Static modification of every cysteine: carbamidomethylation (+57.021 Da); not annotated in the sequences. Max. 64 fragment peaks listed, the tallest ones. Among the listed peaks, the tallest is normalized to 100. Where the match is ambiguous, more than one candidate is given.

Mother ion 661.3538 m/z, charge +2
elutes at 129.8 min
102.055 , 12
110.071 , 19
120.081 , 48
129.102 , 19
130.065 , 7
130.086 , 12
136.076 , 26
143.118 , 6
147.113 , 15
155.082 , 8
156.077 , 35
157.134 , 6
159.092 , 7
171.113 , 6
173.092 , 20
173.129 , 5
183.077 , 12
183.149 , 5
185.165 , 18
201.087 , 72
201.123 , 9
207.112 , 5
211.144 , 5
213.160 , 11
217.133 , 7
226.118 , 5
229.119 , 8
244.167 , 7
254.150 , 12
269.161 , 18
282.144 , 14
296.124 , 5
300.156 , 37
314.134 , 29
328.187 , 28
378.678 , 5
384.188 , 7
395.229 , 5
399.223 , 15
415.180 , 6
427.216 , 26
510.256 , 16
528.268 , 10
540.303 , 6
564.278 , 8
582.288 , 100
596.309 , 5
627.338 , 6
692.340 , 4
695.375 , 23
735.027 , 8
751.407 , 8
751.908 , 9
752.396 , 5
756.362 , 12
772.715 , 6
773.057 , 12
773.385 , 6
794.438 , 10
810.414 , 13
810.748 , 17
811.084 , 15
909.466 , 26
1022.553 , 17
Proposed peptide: EAVLDVIPTDIH
Confidence in the match: 99%
Close rivals: none close
Modifications: none
Formula: C59H96N14O20
Calculated monoisotopic mass: 1320.6925 Da
Mass error: +0.4 ppm
Matched intensity: 66%
Bond coverage: 9 of 11
Protein match: Fructose-1,6-bisphosphatase 1 (FBP1, P09467)
Position in protein: 301-312
Species: Homo sapiens
Neutral mass: 1320.693 Da
Order not shown by the fragments: E1-A2, P8-T9
Peak annotations: y5 (582.29); b2 (201.09); b3 (300.16); y1 (156.08); internal PTD (314.13); internal VLD (328.19); internal IPTD (427.22); y8 (909.47); y6 (695.38); a2 (173.09); H immonium (110.07); internal VL-CO (185.17); y2 (269.16); y9 (1022.55); b5-H2O (510.26); internal AVLD (399.22); b3-H2O (282.14); b2-H2O (183.08); a1 (102.06); internal VL (213.16); y7 (794.44); b5 (528.27); internal LD-CO (201.12); internal LD (229.12); y5-H2O (564.28); y3 (384.19); internal AV (171.11); internal AV-CO (143.12); b6 (627.34); internal IP-CO (183.15); b4-H2O (395.23); internal PTD-H2O (296.12); internal IP (211.14)

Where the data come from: The sample analysed here came from Homo sapiens. Sample details: method: Q Exactive, LC-MS/MS. Tandem mass spectra were obtained by HCD.